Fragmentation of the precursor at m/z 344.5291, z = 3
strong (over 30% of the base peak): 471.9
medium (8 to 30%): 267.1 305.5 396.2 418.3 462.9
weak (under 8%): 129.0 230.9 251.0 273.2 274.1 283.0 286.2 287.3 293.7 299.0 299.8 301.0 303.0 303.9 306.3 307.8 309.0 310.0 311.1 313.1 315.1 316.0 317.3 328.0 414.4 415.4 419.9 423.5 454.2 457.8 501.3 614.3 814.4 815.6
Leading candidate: DKQELKSIA
How sure: near certain
Chemical formula: C44H78N12O16
Explained intensity: 47%
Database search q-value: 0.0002
Protein: Ubiquitin-activating enzyme E1 1 (ptr3, O94609)
Measured neutral mass: 1030.565 Da
Order not shown by the fragments: D1-E4, K6-I8
Peak labels: 307.8 (b5^2+) | 418.3 (y4) | 462.9 (b8-H2O^2+) | 471.9 (b8^2+) | 501.3 (b4) | 614.3 (b5)

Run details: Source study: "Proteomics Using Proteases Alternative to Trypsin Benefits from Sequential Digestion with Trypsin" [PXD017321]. The sample was taken from Schizosaccharomyces pombe OY26. The sample: strain: oy26; material: whole cell lysate; extract: in-gel digest with AspN. Digestion enzyme: Asp-N. The spectra come from LTQ Orbitrap Elite, and fragmentation was by CID. MS2 resolution: low (0.5 m/z tolerance).